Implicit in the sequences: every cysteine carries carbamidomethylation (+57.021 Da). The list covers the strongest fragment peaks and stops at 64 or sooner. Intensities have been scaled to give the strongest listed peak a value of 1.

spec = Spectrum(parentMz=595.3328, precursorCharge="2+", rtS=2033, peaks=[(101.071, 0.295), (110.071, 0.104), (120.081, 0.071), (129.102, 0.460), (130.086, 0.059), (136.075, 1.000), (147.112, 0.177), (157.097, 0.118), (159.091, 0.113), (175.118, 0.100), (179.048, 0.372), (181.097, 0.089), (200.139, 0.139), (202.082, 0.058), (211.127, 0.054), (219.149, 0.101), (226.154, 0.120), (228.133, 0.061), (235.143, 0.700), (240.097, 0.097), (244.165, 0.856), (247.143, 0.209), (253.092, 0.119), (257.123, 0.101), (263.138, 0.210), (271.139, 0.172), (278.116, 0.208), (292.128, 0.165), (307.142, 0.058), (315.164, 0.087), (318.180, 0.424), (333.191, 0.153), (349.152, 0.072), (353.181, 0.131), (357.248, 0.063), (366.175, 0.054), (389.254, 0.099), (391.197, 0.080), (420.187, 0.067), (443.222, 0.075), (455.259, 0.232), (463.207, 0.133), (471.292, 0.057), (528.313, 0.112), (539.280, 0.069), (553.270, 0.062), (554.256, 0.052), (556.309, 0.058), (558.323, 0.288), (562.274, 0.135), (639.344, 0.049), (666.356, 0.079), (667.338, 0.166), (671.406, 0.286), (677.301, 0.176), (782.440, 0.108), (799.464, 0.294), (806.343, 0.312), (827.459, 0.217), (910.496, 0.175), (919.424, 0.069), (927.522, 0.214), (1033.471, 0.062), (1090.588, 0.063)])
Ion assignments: y1 +K = 147.11 | y2 +P = 244.17 | y3 +I = 357.25 | y4 +N = 471.29 | y5 +S = 558.32 | y6 +L = 671.41 | y7 +Q = 799.46 | y8 +Q = 927.52 | y9 +Y = 1090.59 | b2 +VY = 263.14 | b3 +Q = 391.20 | y1-H2O = 129.10 | y1-NH3 = 130.09 | y2-H2O = 226.15 | y7-NH3 = 782.44 | y8-NH3 = 910.50 | y8-H2O^2 = 455.26 | a2 = 235.14 | internal NI-CO = 200.14 | internal SN = 202.08 | internal NI = 228.13 | internal QQ = 257.12 | internal YQ = 292.13 | internal LSN = 315.16 | internal YQQ = 420.19 | internal QLSN = 443.22 | immonium Q = 101.07 | immonium Y = 136.08
Likeliest peptide: VYQQLSNIPK
Probability correct: 0.99
Modifications: none; Molecular formula: C54H88N14O16; Calculated monoisotopic mass: 1188.6503 Da; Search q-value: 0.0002; From protein: 26S proteasome non-ATPase regulatory subunit 11A-like (LOC116290977, A0A6P8HG69); Neutral mass: 1188.651 Da; Order not shown by the fragments: none

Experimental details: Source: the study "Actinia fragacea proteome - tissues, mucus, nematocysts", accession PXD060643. Organism of origin: Actinia fragacea. The proteins were cleaved with trypsin. Instrument = Q Exactive HF.